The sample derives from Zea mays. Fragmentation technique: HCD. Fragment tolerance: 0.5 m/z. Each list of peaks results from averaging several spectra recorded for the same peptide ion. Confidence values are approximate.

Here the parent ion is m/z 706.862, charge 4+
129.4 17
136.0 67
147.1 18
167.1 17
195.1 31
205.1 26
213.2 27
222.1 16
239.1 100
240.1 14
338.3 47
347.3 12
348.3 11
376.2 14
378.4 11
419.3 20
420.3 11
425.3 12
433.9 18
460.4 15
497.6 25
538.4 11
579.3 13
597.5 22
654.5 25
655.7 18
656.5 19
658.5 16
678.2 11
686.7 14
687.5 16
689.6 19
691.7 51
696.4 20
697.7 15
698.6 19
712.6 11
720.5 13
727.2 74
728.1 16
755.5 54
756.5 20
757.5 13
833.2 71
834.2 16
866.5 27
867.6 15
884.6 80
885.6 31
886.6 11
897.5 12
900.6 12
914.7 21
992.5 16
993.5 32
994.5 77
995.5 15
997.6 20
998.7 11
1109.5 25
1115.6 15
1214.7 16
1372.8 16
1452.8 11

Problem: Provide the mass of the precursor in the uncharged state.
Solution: First m/z − 1.00728, then × 4: 2823.419 Da.

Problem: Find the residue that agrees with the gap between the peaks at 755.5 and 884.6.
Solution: The residue mass of glutamate (E) is 129.0, which matches the gap of 129.1.

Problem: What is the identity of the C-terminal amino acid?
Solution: Lysine, K.

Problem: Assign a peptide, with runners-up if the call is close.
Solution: THVSTAVVGTHGYAAPDYIETGHLTVK
Probability correct: 99%

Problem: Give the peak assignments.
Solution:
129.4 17 ?
136.0 67 imm(Y)
147.1 18 y1
167.1 17 ?
195.1 31 ?
205.1 26 ?
213.2 27 b4^2
222.1 16 ?
239.1 100 b2
240.1 14 ?
338.3 47 b3
347.3 12 y3
348.3 11 ?
376.2 14 ?
378.4 11 y7^2
419.3 20 ?
420.3 11 ?
425.3 12 b4
433.9 18 ?
460.4 15 y4
497.6 25 ?
538.4 11 ?
579.3 13 b6-H2O or y16^3
597.5 22 y5
654.5 25 y6
655.7 18 ?
656.5 19 ?
658.5 16 y18^3
678.2 11 ?
686.7 14 ?
687.5 16 ?
689.6 19 ?
691.7 51 b14^2
696.4 20 b7
697.7 15 ?
698.6 19 ?
712.6 11 ?
720.5 13 ?
727.2 74 b15^2
728.1 16 ?
755.5 54 y7
756.5 20 y7+i
757.5 13 ?
833.2 71 b17^2
834.2 16 ?
866.5 27 y8-H2O
867.6 15 y8-H2O+i
884.6 80 y8
885.6 31 y8+i
886.6 11 ?
897.5 12 ?
900.6 12 ?
914.7 21 b18^2
992.5 16 ?
993.5 32 ?
994.5 77 ?
995.5 15 ?
997.6 20 y9
998.7 11 y9+i
1109.5 25 ?
1115.6 15 ?
1214.7 16 ?
1372.8 16 y12
1452.8 11 b15

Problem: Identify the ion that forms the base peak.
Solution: At m/z 239.1 the ion is b2, which denotes the first 2 residues (TH), charge 1+.